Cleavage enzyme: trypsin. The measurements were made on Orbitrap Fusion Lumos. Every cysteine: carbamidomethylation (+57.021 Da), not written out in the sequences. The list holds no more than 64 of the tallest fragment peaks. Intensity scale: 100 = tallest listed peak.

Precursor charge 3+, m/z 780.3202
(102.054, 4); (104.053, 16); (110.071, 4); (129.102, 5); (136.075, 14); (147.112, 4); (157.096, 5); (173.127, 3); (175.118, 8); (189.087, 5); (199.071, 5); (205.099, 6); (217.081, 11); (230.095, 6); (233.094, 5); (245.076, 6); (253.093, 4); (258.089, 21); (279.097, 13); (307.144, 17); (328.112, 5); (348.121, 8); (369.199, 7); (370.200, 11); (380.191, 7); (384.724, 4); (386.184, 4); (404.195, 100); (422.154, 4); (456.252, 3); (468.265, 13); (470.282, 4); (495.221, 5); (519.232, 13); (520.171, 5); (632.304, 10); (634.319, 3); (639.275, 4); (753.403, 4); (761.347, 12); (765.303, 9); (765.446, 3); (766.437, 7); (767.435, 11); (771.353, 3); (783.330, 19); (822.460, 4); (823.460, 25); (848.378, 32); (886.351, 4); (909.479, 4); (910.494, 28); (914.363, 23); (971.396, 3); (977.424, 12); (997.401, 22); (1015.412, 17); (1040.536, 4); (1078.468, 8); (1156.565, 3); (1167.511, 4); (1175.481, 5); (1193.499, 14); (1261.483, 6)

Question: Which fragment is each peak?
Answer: 102.054 = Imm-E | 104.053 = Imm-M | 110.071 = Imm-H | 129.102 = y1-H2O | 147.112 = y1 | 189.087 = internal DT-CO | 199.071 = internal DT-H2O | 205.099 = internal MT-CO | 217.081 = internal DT | 230.095 = internal PC-CO | 233.094 = internal MT | 253.093 = internal HD | 258.089 = internal PC | 307.144 = y2 | 348.121 = internal TMD | 380.191 = b3 | 386.184 = y3-H2O | 404.195 = y3 | 495.221 = b4 | 632.304 = y5 | 639.275 = b6 | 761.347 = y6 | 765.303 = b8-H2O | 783.330 = b8 | 848.378 = y7 | 914.363 = b9 | 977.424 = y8 | 997.401 = b10-H2O | 1015.412 = b10 | 1078.468 = y9 | 1175.481 = y10-H2O | 1193.499 = y10 | 1261.483 = b12

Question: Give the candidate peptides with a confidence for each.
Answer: IEHDGSSGMTMDTESEIDPCK (almost certain, 99%)

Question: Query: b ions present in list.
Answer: b3, b4, b6, b8, b9, b10 and b12.

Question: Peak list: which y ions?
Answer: y1, y2, y3, y5, y6, y7, y8, y9 and y10.

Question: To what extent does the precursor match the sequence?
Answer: The theoretical value, m/z 780.3206, yields a relative error of -0.5 ppm.